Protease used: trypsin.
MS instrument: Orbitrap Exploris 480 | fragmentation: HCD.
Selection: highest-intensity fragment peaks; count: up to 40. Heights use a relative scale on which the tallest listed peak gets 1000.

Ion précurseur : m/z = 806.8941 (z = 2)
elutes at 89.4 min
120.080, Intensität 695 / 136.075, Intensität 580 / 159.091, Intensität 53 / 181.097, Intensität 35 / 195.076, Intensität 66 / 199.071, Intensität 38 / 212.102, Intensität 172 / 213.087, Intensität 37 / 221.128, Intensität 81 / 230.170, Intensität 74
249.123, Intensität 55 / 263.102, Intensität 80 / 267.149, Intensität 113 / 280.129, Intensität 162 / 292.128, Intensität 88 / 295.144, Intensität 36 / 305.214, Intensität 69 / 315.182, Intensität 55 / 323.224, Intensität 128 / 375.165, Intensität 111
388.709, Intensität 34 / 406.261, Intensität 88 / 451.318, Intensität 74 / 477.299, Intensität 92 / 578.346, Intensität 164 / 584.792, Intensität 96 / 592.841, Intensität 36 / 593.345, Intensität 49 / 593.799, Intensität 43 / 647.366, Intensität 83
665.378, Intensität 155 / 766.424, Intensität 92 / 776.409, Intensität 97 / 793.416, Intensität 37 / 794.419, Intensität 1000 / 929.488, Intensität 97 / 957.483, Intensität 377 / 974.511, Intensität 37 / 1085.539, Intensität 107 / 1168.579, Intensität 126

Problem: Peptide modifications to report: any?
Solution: Yes, it carries a TMTpro tag on the N-terminus.

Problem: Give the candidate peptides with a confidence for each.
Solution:
1) [TMTpro]-TATSEYQTFFN, 0.99

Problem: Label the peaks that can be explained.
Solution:
mz,ion
120.080,F immonium
136.075,Y immonium
221.128,internal TF-CO
249.123,internal TF
263.102,y(2)-NH3
267.149,internal FF-CO
280.129,y(2)
292.128,internal YQ
295.144,internal FF
305.214,whole tag
406.261,b(1)
477.299,b(2)
578.346,b(3)
647.366,b(4)-H2O
665.378,b(4)
766.424,a(5)
776.409,b(5)-H2O
794.419,b(5)
929.488,a(6)
957.483,b(6)
1085.539,b(7)
1168.579,b(8)-H2O

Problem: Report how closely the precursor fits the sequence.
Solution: Calculated m/z 806.8943 implies an error of -0.3 ppm.

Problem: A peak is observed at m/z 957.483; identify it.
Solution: m/z 957.483 = b(6); the first 6 residues (TATSEY), charge 1+.